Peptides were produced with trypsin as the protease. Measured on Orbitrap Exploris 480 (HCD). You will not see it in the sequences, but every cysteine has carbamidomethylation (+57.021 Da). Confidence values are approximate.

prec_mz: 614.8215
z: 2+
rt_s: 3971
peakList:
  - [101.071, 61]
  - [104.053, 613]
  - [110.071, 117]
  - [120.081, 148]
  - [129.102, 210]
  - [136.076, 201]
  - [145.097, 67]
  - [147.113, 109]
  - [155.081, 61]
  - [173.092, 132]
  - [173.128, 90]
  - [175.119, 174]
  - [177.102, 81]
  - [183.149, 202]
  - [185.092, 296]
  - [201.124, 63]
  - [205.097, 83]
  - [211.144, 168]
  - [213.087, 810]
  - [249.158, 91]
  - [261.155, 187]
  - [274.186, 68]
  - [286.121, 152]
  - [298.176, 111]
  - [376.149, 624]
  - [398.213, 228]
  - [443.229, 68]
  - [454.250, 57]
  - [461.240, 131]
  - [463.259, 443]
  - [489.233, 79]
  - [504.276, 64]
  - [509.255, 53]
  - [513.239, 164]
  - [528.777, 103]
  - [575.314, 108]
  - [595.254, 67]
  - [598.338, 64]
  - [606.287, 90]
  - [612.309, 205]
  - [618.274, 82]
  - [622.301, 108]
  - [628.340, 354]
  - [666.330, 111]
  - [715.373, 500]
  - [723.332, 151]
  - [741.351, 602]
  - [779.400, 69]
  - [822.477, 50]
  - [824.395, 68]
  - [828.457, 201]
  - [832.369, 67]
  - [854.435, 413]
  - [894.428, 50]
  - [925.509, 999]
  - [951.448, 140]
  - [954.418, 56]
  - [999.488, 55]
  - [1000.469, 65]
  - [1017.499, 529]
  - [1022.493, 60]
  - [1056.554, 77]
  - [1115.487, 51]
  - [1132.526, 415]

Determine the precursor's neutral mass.
It is 1227.628 Da, since (m/z − 1.00728) × 2 gives that value.

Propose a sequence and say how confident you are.
ATMPLSPQEVR
Confidence in the match: 0.99
Could also be: none close

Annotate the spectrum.
imm(Q): 101.071
imm(M): 104.053
a2: 145.097
b2-H2O: 155.081
b2: 173.092
y1: 175.119
y2: 274.186
b3-H2O: 286.121
int(PLS): 298.176
int(TMPL): 443.229
y8-H2O++: 454.250
y8++: 463.259
y9++: 528.777
y5: 628.340
y6: 715.373
y7: 828.457
y8: 925.509
y9: 1056.554

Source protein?
Conserved hypothetical exported protein (RL3762, Q1MCS8, Rhizobium johnstonii), residues 40 to 50; number of other genes with the same peptide: 17.

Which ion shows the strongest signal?
The peak at m/z 925.509 is assigned to y8, which represents the last 8 residues (PLSPQEVR), charge 1+.

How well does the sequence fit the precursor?
The calculated m/z is 614.8214, so the error is +0.2 ppm.

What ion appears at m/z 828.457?
Ion: y7. m/z: 828.457. Corresponds to the last 7 residues (LSPQEVR), charge 1+.